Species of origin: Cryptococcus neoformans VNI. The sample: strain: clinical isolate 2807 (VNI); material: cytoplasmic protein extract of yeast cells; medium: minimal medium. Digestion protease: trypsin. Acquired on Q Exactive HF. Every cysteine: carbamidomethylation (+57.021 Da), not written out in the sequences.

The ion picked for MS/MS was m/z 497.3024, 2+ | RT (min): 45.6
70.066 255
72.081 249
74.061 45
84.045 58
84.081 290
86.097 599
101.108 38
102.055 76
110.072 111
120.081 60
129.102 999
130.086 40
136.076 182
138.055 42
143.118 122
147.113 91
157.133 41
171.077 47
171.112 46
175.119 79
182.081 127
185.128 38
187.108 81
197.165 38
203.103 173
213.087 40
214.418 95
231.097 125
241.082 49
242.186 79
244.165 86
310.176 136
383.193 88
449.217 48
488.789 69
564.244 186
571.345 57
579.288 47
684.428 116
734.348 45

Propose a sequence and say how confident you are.
1. KLETVIKY - 0.99

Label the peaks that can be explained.
* 72.081 = immonium V
* 74.061 = immonium T
* 84.045 = immonium E-H2O
* 84.081 = immonium K-NH3
* 86.097 = immonium L/I
* 101.108 = a1
* 102.055 = immonium E
* 136.076 = immonium Y
* 182.081 = y1
* 242.186 = b2
* 310.176 = y2
* 488.789 = precursor-NH3^2
* 571.345 = b5
* 684.428 = b6

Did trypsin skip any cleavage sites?
Missed sites: 2, after K1 and K7.